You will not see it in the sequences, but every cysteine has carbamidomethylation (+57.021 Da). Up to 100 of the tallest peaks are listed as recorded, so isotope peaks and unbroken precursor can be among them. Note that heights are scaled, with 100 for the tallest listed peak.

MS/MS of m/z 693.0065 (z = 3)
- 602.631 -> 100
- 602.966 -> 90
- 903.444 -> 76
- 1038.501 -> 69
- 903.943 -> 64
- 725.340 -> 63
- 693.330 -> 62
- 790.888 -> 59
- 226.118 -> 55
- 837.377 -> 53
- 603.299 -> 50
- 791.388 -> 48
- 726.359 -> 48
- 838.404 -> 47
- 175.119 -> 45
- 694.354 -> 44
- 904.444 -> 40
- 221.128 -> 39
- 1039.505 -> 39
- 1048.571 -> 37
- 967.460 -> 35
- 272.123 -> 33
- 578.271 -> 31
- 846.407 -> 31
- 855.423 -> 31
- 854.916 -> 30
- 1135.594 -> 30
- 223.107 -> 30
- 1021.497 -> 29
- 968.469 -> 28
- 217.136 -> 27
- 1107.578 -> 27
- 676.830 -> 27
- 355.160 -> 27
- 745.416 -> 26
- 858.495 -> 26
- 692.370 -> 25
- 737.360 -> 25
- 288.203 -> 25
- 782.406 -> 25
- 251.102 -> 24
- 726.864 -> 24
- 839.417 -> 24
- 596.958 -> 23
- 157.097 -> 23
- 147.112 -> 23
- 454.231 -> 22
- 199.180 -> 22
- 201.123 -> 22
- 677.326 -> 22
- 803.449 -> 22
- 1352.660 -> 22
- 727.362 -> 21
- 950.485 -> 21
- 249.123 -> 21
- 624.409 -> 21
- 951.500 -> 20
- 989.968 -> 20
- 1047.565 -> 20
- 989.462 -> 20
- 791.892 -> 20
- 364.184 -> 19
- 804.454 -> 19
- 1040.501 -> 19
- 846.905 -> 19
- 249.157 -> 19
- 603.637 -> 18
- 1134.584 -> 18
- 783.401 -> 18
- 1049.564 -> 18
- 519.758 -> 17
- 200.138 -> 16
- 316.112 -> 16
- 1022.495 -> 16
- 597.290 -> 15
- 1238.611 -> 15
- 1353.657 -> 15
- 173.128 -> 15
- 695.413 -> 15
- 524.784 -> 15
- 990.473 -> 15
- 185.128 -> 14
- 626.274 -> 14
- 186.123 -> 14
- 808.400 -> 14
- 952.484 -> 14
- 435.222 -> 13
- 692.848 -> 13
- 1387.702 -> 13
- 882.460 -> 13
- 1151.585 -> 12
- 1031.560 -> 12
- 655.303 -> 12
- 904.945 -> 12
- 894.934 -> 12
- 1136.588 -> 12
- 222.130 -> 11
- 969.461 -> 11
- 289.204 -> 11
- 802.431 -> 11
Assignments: 157.097 is b2; 175.119 is y1; 272.123 is b3; 355.160 is internal PQE; 454.231 is internal PQEV; 519.758 is y8^2; 578.271 is y4; 602.631 is y15^3; 602.966 is y15^3 M+1; 603.299 is y15^3 M+2; 603.637 is y15^3 M+3; 626.274 is b6; 655.303 is internal PQEVNS; 676.830 is y11^2; 677.326 is y11^2 M+1; 725.340 is b7; 726.359 is y12^2; 726.864 is y12^2 M+1; 727.362 is y12^2 M+2; 790.888 is y13^2; 791.388 is y13^2 M+1; 791.892 is y13^2 M+2; 846.407 is y14-17^2; 846.905 is y14-17^2 M+1; 854.916 is y14^2; 855.423 is y14^2 M+1; 894.934 is y15-17^2; 903.444 is y15^2; 903.943 is y15^2 M+1; 904.444 is y15^2 M+2; 904.945 is y15^2 M+3; 967.460 is y7; 968.469 is y7 M+1; 989.462 is y17^2; 989.968 is y17^2 M+1; 990.473 is y17^2 M+2; 1021.497 is b10-18; 1022.495 is b10-18 M+1; 1038.501 is y8; 1039.505 is y8 M+1; 1040.501 is y8 M+2; 1151.585 is y9; 1238.611 is y10; 1352.660 is b13; 1353.657 is b13 M+1
Call: VGDPQEVNSIAELFCKDR
Assignment confidence: 0.99
PTMs: only the fixed ones
Precursor mass error: +1.5 ppm
Cleavages seen: 14 of 17
Protein: Fatty acid synthase (100121447, A0A7M7GC03)
Location: 325-342
Neutral mass: 2075.998 Da
Order not shown by the fragments: E12-L13, C15-D17

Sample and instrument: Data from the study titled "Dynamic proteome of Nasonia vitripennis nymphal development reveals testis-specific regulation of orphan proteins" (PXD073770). Biological source: Nasonia vitripennis. Cleaved with trypsin. Recorded on Q Exactive HF.